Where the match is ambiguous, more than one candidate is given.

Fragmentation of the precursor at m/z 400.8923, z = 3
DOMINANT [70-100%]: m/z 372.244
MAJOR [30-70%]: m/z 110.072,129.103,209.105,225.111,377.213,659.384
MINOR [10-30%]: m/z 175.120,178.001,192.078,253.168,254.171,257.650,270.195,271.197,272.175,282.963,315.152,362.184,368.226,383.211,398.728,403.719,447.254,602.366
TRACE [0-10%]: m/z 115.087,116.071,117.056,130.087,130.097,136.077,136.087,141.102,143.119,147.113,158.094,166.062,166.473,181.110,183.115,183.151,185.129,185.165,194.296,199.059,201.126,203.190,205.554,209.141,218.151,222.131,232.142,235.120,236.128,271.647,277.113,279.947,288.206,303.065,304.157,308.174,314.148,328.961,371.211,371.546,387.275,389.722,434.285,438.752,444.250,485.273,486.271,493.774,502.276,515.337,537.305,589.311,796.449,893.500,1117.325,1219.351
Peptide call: AHVPHGSQVIR
Assignment confidence: near certain
Modified residues: none
Matched intensity: 34%
Measured neutral mass: 1199.655 Da
Stretches of unproven order: none
Peak identities:
110.07,H immonium
158.09,y1-NH3
175.12,y1
181.11,a2
209.11,b2
270.20,y2-H2O
271.65,b5^2
288.21,y2
308.17,b3
377.21,y10^3
387.28,y3
389.72,y7-H2O^2
398.73,y7^2
447.25,y8^2
515.34,y4
602.37,y5
659.38,y6
796.45,y7
893.50,y8

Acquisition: The sample is from Homo sapiens. Dissociation method: HCD.